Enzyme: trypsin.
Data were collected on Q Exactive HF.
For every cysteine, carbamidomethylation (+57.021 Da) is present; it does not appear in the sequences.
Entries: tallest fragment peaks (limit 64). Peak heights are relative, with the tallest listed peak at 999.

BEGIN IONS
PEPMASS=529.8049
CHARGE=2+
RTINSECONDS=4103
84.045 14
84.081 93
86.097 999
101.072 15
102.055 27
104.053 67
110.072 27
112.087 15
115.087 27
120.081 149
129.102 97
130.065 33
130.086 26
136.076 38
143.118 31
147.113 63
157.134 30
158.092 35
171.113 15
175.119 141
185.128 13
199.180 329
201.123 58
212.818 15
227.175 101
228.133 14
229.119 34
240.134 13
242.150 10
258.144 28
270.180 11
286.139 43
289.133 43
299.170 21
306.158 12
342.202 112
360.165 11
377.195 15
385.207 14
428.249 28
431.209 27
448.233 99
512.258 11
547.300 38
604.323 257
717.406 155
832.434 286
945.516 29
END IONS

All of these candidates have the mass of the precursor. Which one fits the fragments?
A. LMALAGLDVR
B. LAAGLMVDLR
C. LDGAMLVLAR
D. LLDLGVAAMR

D, peptide LLDLGVAAMR. Looking at matched b and y ions, we get 2 for A, 3 for B, 4 for C and 11 for D.

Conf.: confident
Identified fragments: 86.097 imm L/I; 199.180 a2; 832.434 y8; 604.323 y6; 717.406 y7; 175.119 y1; 342.202 b3; 227.175 b2; 448.233 y4; 104.053 imm M; 201.123 internal LD-CO; 289.133 y2-NH3; 286.139 internal DLG; 547.300 y5; 158.092 y1-NH3; 229.119 internal LD; 143.118 internal LG-CO; 945.516 y9; 431.209 y4-NH3; 299.170 internal GVAA; 171.113 internal LG; 377.195 y3; 112.087 imm R-NH3; 385.207 internal DLGV; 228.133 internal GVA; 306.158 y2; 270.180 internal LGV; 242.150 internal VAA